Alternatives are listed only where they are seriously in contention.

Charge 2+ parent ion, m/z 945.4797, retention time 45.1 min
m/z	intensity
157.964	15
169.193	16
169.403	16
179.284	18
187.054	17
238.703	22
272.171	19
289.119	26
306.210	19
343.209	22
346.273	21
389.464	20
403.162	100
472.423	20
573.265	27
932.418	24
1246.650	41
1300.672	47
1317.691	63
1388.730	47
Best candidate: (+26.02)-FDNVAANSTNGLFVAAPR
Confidence: 0.35
Lower-ranked matches: none in contention
Measured neutral mass: 1888.945 Da
Fragment assignments: y2 272.171, b2 289.119, y3 343.209, b3 403.162, b5 573.265, y12 1246.650, y13-NH3 1300.672, y13 1317.691, y14 1388.730

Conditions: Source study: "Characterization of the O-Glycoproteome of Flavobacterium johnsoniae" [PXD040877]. Sample organism: Flavobacterium johnsoniae UW101. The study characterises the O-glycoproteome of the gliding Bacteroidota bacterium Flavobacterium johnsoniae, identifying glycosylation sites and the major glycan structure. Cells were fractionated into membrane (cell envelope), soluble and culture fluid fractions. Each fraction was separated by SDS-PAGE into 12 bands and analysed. The protein sample was treated with trypsin for digestion. Spectra from Orbitrap Fusion Lumos.